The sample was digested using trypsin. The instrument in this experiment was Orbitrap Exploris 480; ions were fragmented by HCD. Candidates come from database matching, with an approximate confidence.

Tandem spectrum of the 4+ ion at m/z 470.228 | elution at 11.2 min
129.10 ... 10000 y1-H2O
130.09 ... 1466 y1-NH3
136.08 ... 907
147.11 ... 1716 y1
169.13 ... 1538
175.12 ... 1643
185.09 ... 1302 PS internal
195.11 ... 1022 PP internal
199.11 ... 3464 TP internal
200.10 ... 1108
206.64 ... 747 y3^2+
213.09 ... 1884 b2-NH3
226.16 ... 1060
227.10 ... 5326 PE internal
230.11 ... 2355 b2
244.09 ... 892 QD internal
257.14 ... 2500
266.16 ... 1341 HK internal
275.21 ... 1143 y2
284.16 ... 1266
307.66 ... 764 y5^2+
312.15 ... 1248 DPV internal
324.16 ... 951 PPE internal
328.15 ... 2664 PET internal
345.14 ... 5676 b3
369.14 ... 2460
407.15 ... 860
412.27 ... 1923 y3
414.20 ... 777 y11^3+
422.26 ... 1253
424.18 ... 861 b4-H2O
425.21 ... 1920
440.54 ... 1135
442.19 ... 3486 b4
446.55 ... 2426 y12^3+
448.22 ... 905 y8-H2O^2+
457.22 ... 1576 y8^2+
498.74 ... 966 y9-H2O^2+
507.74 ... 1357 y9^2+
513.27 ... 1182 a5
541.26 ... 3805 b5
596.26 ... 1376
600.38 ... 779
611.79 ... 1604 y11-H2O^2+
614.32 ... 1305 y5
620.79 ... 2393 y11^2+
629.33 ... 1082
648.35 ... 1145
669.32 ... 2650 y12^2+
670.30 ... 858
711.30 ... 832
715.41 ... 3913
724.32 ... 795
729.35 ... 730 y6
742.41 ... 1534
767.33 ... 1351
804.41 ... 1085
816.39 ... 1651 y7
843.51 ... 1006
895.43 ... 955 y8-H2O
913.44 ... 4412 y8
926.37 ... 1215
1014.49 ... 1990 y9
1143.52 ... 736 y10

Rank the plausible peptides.
TQDPVPPETPSDSDHKK (prob. 0.99)

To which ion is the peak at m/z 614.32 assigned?
What appears at m/z 614.32 is y5, namely the last 5 residues (SDHKK), charge 1+.

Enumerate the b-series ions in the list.
b2, b3, b4 and b5.